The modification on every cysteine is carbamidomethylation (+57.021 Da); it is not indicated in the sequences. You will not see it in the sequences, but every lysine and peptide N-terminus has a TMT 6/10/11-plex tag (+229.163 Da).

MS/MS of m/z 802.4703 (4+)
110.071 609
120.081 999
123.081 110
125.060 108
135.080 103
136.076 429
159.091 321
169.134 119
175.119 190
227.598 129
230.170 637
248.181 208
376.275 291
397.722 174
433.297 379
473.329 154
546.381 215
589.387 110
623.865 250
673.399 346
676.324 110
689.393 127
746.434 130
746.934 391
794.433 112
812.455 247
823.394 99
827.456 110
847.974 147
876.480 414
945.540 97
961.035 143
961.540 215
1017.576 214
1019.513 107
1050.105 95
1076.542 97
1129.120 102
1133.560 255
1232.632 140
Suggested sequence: HEANLLPMKEDLALWLTNLLGK, probable, 90%
Precursor error: +0.5 ppm
Intensity explained: 40%
Bond coverage: 7 of 21
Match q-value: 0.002
Taxon: Mus musculus
Precursor neutral mass: 3205.852 Da
Peak identities: H immonium 110.071, W immonium 159.091, intact tag 230.170, y1 376.275, b5(2+) 397.722, y2 433.297, y3 546.381, b9(2+) 746.934, b5 794.433, b13(2+) 961.035, b13(2+)+i 961.540, b14(2+) 1017.576

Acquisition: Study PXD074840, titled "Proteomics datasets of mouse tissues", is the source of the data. Sample source (organism): Mus musculus. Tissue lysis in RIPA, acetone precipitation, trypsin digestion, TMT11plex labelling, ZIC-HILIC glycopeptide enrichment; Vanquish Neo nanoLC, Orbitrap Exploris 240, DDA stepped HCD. For digestion, trypsin was used. Precursors were fragmented using HCD; instrument: Orbitrap Exploris 240.